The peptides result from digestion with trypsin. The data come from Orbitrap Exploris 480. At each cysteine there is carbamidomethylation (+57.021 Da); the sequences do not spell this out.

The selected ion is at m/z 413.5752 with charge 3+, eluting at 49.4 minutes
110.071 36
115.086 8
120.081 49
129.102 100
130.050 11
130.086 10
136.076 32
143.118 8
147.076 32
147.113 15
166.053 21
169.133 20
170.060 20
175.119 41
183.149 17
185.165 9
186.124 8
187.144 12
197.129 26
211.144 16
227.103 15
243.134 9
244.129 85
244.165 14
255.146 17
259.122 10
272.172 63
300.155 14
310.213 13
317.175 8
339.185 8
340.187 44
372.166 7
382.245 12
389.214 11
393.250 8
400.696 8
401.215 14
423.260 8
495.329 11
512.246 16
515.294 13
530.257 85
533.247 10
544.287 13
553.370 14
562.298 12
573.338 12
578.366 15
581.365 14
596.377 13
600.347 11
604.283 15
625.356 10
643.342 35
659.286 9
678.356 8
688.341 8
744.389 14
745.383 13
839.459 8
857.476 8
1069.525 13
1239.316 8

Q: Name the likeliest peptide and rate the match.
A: GKPVLTIEEPR
Est. probability: 0.99

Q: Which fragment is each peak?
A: 530.257 [y4] | 272.172 [y2] | 175.119 [y1] | 643.342 [y5] | 255.146 [y2-NH3] | 512.246 [y4-H2O] | 578.366 [b6-H2O] | 401.215 [y3] | 744.389 [y6] | 310.213 [internal PVL] | 596.377 [b6] | 382.245 [b4] | 495.329 [b5] | 857.476 [y7] | 186.124 [b2] | 839.459 [y7-H2O]